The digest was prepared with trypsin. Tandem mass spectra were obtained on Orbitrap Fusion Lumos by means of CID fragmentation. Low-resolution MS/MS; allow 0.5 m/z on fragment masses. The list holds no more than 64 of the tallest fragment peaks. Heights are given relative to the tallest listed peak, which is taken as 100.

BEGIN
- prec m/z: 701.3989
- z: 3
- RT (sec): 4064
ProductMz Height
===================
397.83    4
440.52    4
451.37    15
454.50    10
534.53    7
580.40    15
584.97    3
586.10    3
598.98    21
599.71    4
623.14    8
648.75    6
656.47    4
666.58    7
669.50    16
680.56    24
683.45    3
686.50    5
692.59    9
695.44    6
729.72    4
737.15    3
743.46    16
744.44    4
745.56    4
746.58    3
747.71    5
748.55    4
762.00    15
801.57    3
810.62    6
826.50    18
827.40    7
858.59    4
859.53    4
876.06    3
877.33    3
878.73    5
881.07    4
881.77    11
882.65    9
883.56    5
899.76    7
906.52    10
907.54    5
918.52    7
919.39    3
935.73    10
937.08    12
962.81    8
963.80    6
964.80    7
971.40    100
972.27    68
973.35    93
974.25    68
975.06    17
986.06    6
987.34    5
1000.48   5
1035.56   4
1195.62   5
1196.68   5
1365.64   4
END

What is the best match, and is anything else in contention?
* (tmtpro)-K(tmtpro)GIC(cam)EYYEK(tmtpro), 99%

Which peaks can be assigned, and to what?
397.83: b2++, 451.37: y1, 534.53: b4++, 580.40: y2, 598.98: b5++, 680.56: b6++, 683.45: y8++, 743.46: y3, 744.44: y3 13C, 762.00: b7++, 826.50: b8++, 906.52: y4, 1035.56: y5, 1195.62: y6, 1365.64: y8